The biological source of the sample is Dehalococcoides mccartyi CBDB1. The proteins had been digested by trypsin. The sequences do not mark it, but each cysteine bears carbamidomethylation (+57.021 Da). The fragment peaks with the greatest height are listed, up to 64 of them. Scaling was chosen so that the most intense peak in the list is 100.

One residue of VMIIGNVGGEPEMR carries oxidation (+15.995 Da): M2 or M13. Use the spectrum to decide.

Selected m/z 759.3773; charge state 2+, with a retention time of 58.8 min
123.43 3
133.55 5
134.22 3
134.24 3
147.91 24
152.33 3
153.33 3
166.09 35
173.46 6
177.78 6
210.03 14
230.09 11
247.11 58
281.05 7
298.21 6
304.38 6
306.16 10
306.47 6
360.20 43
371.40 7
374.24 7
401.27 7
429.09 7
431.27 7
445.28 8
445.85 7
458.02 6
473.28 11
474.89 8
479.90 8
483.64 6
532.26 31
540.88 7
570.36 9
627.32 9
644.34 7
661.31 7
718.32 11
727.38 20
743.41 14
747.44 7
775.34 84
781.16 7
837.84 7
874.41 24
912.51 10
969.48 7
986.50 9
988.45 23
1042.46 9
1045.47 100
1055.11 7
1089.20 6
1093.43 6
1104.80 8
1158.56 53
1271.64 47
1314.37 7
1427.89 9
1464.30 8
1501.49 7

The site is M2, and the peptide is written VM[Oxidation]IIGNVGGEPEMR. Supporting ion data: b2 at 247.11, y7 at 775.34 and y10 at 1045.47. Fit: M2, not M13.

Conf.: confident
Annotated peaks:
247.11	b2
306.16	y2
360.20	b3
445.28	a4
473.28	b4
532.26	y4
627.32	b6-NH3
644.34	b6
718.32	y6
727.38	precursor-CH4SO++
743.41	b7
775.34	y7
874.41	y8
969.48	b10-NH3
986.50	b10
988.45	y9
1045.47	y10
1158.56	y11
1271.64	y12